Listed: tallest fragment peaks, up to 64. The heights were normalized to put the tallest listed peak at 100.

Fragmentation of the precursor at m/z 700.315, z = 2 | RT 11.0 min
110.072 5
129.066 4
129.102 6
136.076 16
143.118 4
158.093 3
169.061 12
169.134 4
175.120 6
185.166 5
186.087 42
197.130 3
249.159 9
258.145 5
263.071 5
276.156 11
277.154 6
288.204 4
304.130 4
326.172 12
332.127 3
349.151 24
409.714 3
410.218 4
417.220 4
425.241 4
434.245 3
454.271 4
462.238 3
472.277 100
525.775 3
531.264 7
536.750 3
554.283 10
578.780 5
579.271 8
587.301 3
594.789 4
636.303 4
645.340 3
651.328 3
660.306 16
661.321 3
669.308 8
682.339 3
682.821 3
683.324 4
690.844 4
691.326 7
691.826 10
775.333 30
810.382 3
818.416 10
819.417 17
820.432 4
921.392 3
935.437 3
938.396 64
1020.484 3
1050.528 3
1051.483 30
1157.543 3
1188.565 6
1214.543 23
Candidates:
* GQYLYDENNQR | very high
PTMs: none; Formula: C59H86N18O22; Bond coverage: 8 of 10; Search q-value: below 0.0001; Neutral mass: 1398.615 Da
Peak assignments:
175.120 y1
417.220 y3
531.264 y4
660.306 y5
775.333 y6
938.396 y7
1051.483 y8
1214.543 y9
186.087 b2
349.151 b3
462.238 b4
169.061 b2-NH3
332.127 b3-NH3
158.093 a2
249.159 int. YL-CO
277.154 int. YL
136.076 immonium Y

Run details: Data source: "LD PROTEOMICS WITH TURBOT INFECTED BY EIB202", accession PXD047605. Taxonomy: Scophthalmus maximus. The sample: material: liver lipid droplets; time: 48 hours post-injection; treatment: PBS injection (control). The protease used was trypsin. MS instrument: Q Exactive HF | fragmentation: HCD.